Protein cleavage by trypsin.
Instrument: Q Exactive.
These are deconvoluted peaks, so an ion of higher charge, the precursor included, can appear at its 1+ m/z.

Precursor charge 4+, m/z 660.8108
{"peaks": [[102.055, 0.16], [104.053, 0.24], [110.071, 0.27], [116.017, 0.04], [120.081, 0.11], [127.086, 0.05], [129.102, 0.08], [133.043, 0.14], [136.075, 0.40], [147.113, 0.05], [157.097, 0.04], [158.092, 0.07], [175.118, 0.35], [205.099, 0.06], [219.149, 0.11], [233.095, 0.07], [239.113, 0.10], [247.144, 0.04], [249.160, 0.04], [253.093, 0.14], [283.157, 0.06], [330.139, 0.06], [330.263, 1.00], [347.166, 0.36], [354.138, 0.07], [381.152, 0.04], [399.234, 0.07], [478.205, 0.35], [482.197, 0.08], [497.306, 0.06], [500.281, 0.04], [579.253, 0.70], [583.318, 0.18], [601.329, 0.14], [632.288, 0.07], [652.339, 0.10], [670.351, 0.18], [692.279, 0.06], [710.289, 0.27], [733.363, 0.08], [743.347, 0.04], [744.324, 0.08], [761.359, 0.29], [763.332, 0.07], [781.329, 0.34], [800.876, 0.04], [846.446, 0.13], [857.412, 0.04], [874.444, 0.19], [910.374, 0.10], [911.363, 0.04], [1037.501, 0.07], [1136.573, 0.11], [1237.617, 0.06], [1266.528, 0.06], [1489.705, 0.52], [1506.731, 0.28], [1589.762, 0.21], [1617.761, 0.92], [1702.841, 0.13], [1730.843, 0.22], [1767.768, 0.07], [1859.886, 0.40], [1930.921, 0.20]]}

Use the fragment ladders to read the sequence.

A neutral mass of 2639.214 Da follows from the precursor at m/z 660.8108 with charge 4+.

From a start of water plus a proton (19.018), the y ions read from the C-terminal end:
y1 175.118: +156.100 = R
y3 347.166: +172.048 = a mass that would fit D + G
y4 478.205: +131.039 = M
y5 579.253: +101.048 = T
y6 710.289: +131.036 = M
y7 781.329: +71.040 = A
y8 910.374: +129.045 = E
Step from the last y ion to MH+: 1729.85 = an open gap

Reading from the N-terminal end, the b series starts at a proton (1.007):
b 399.234: +398.227 = an open gap
b 500.281: +101.047 = T
b 601.329: +101.048 = T
b 761.359: +160.030 = C(+57.02)
b 874.444: +113.085 = L/I
b 1037.501: +163.057 = Y
b 1136.573: +99.072 = V
b 1237.617: +101.044 = T
b 1489.705: +252.088 = a mass that would fit D + H
b 1617.761: +128.056 = Q
b 1730.843: +113.082 = L/I
b 1859.886: +129.043 = E
b 1930.921: +71.035 = A

Combined: <398.227>TTC(cam)LYVT<252.088>QLEAMTM<172.048>R. These steps give only the mass of each gap. Mass does not tell L from I, so L stands for either.

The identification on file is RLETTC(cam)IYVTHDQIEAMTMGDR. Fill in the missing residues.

The gap of 398.227 is RLE, calculated 398.228.
The gap of 252.088 is HD, calculated 252.086.
The gap of 172.048 is GD, calculated 172.048.
Total: 2639.214 Da calculated, 2639.214 Da from the precursor.

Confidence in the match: 99%
Peak assignments:
102.055 → immonium E
104.053 → immonium M
110.071 → immonium H
127.086 → b2-NH3++
133.043 → immonium C(cam)
136.075 → immonium Y
158.092 → y1-NH3+
175.118 → y1+
205.099 → int(MT-CO)
233.095 → int(MT)
239.113 → int(TH)
253.093 → int(HD)
330.139 → y3-NH3+
347.166 → y3+
354.138 → int(THD)
381.152 → int(HDQ)
399.234 → b3+
478.205 → y4+
482.197 → int(THDQ)
500.281 → b4+
579.253 → y5+
583.318 → b5-H2O+
601.329 → b5+
692.279 → y6-H2O+
710.289 → y6+
733.363 → a6+
743.347 → b6-H2O+
744.324 → b6-NH3+
761.359 → b6+
781.329 → y7+
800.876 → b13-NH3++
846.446 → a7+
857.412 → b7-NH3+
874.444 → b7+
910.374 → y8+
1037.501 → b8+
1136.573 → b9+
1237.617 → b10+
1489.705 → b12+
1589.762 → a13+
1617.761 → b13+
1702.841 → a14+
1730.843 → b14+
1859.886 → b15+
1930.921 → b16+